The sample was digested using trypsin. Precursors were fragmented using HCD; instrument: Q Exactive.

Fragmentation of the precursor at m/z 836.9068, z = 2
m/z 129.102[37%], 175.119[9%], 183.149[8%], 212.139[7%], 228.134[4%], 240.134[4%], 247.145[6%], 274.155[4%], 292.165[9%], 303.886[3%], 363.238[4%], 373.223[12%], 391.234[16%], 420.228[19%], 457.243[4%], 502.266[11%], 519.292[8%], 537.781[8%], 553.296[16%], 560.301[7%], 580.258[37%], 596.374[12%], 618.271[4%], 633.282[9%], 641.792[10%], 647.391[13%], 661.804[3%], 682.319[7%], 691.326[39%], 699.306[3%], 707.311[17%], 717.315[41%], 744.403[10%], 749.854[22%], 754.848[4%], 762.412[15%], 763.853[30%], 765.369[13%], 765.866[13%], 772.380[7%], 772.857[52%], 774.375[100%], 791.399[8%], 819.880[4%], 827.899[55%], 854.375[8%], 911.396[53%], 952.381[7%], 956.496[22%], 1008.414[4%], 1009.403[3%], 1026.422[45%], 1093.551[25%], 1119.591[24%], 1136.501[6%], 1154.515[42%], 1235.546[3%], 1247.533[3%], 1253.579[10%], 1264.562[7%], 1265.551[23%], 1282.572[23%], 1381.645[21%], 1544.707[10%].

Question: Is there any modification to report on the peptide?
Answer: Yes, it bears carbamidomethylation on C10 and carbamidomethylation on C11.

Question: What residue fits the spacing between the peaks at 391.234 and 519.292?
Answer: The spacing of 128.058 matches glutamine (Q), whose residue mass is 128.059.

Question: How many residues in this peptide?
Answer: Peptide length = 13 residues.

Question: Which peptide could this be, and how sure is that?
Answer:
1. KYVQKDGHHC(+57.02)C(+57.02)LK: confident, 99%

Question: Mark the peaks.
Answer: y1-H2O (129.102), int VQ (228.134), b2-H2O (274.155), b2 (292.165), a3 (363.238), b3-H2O (373.223), b3 (391.234), y3 (420.228), b4-NH3 (502.266), b4 (519.292), y4 (580.258), y10-NH3++ (633.282), y10++ (641.792), b5 (647.391), y11-H2O++ (682.319), y11++ (691.326), b11++ (707.311), y5 (717.315), b6-H2O (744.403), b12-H2O++ (754.848), b6 (762.412), b12++ (763.853), y12++ (772.857), parent-H2O++ (827.899), y6 (854.375), y7 (911.396), b8 (956.496), y8-H2O (1008.414), y8-NH3 (1009.403), y8 (1026.422), b9 (1093.551), y9-H2O (1136.501), y9 (1154.515), b10 (1253.579), y10-H2O (1264.562), y10-NH3 (1265.551), y10 (1282.572), y11 (1381.645), y12 (1544.707)

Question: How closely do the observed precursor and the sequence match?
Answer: Theory gives m/z 836.9060; the error is then +1.0 ppm.